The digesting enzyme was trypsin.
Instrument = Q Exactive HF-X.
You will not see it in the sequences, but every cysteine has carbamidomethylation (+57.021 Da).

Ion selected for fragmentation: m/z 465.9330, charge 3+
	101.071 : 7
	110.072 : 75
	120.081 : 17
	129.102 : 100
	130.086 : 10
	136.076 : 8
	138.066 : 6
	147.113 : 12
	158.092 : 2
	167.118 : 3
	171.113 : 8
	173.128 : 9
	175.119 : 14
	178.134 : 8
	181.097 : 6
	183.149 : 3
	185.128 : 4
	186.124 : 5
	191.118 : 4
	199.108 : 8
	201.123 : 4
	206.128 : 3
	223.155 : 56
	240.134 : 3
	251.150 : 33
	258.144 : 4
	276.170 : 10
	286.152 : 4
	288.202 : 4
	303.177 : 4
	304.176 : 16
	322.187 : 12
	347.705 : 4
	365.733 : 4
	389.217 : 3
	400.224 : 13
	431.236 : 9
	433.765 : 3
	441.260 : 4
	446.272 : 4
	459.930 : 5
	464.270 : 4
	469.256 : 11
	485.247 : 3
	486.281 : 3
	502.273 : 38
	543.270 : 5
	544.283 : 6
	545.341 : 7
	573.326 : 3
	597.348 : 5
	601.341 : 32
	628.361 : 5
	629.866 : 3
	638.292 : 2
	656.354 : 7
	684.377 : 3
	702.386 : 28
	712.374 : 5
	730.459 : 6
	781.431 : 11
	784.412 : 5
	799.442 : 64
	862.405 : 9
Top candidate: HIAFKPTVAQQR, very high, 99%
PTMs: none
Theoretical neutral mass: 1394.7783 Da
Matched intensity: 68%
Cleavages seen: 11 of 11
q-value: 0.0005
Precursor neutral mass: 1394.777 Da
Cleavage: one end was not made by the enzyme
Residues whose order the peaks leave open: none
Assigned peaks: 101.071 is Imm-Q; 110.072 is Imm-H; 120.081 is Imm-F; 158.092 is y1-NH3; 171.113 is internal VA; 173.128 is internal TV-CO; 175.119 is y1; 181.097 is internal PT-H2O; 185.128 is internal IA; 199.108 is internal PT; 201.123 is internal TV; 223.155 is a2; 251.150 is b2; 276.170 is internal FK; 286.152 is y2-NH3; 303.177 is y2; 304.176 is b3-H2O; 322.187 is b3; 347.705 is b6++; 400.224 is y7++; 431.236 is y3; 441.260 is a4; 459.930 is p-H2O+++; 464.270 is y8++; 469.256 is b4; 485.247 is y4-NH3; 502.273 is y4; 573.326 is y10++; 597.348 is b5; 601.341 is y5; 629.866 is y11++; 684.377 is y6-H2O; 702.386 is y6; 781.431 is y7-H2O; 799.442 is y7